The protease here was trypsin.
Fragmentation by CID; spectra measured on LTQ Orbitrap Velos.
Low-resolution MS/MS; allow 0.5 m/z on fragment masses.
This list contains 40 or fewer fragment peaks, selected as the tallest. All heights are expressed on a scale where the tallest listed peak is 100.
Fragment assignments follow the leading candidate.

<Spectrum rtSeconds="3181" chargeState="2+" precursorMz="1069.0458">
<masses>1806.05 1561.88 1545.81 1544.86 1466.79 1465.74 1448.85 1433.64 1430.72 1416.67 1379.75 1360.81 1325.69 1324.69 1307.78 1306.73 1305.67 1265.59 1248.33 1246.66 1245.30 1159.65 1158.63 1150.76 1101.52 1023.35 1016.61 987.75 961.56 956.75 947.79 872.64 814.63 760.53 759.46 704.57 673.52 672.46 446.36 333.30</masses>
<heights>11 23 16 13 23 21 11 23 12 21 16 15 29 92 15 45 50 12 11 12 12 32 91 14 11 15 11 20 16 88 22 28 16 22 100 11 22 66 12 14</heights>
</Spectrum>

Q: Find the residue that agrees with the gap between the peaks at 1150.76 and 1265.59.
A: Taking the difference yields 114.83, in agreement with aspartate (D), residue mass 115.03.

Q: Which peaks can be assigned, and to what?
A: y3 = 333.30, y4 = 446.36, y6 = 672.46, y7 = 759.46, y8 = 872.64, y9 = 987.75, y10 = 1101.52, y11 = 1158.63, y12 = 1305.67, y13 = 1433.64, y14 = 1561.88, b6 = 704.57, b10 = 1150.76, b11 = 1265.59, b13 = 1465.74, y13-NH3 = 1416.67, b7-H2O = 814.63, b8-H2O = 961.56, b12-H2O = 1360.81, b13-NH3 = 1448.85, b14-NH3 = 1545.81, b14-H2O or y14-NH3 = 1544.86, y6 isotope = 673.52, y7 isotope = 760.53, y11 isotope = 1159.65, y12 isotope = 1306.73, b13 isotope = 1466.79

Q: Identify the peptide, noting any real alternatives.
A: {"FLTTLQQFGNDISPEIGEK": 0.99}